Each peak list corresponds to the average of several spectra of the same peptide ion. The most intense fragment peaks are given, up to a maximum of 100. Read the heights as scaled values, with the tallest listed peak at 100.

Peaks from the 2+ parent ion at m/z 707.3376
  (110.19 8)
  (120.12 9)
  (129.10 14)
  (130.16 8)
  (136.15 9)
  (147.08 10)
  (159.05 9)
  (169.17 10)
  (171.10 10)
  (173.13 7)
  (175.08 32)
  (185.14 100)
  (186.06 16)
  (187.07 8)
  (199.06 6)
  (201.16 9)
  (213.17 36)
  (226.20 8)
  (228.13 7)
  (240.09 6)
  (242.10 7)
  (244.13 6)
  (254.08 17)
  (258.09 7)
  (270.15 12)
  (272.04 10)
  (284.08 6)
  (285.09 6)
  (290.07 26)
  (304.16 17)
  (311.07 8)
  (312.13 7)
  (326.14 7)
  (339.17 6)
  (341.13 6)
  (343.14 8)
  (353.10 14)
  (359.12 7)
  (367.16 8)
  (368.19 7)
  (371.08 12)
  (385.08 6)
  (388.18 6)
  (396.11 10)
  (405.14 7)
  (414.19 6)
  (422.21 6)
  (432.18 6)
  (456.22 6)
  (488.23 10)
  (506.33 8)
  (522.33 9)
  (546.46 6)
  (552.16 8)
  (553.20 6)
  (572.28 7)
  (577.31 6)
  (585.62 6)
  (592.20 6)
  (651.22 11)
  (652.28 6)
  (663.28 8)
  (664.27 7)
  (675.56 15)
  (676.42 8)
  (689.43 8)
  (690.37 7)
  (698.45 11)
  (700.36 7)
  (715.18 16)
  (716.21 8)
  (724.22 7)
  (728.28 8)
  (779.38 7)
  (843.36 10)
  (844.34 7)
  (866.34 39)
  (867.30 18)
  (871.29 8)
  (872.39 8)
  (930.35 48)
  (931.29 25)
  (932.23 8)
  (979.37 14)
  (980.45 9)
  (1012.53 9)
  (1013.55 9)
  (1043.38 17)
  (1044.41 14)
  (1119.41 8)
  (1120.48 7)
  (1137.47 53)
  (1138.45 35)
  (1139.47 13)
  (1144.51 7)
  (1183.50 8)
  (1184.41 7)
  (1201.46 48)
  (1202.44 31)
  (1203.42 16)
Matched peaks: 175.08 (y1 +R), 290.07 (y2 +D), 405.14 (y3 +D), 552.16 (y4 +M(ox)), 715.18 (y5 +Y), 843.36 (y6 +Q), 422.21 (y6++), 930.35 (y7 +S), 1043.38 (y8 +L), 522.33 (y8++), 1144.51 (y9 +T), 1201.46 (y10 +G), 213.17 (b2 +VI), 270.15 (b3 +G), 371.08 (b4 +T), 272.04 (y2-H2O), 388.18 (y3-NH3), 1183.50 (y10-H2O), 353.10 (b4-H2O), 185.14 (a2), 242.10 (a3), 343.14 (a4), 456.22 (a5), 698.45 (precursor-H2O++), 136.15 (immonium Y), 716.21 (y5 isotope), 931.29 (y7 isotope), 1044.41 (y8 isotope), 1202.44 (y10 isotope)
Potential peptides:
#1 VIGTLSQYM(ox)DDR [0.99]
Modifications: oxidation on M9
Intensity explained: 44%
Bond coverage: 10 of 11
Residues the ladder does not order: V1-I2

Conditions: The sample comes from Zea mays. Fragmentation technique: HCD. MS2 resolution: low (0.5 m/z tolerance).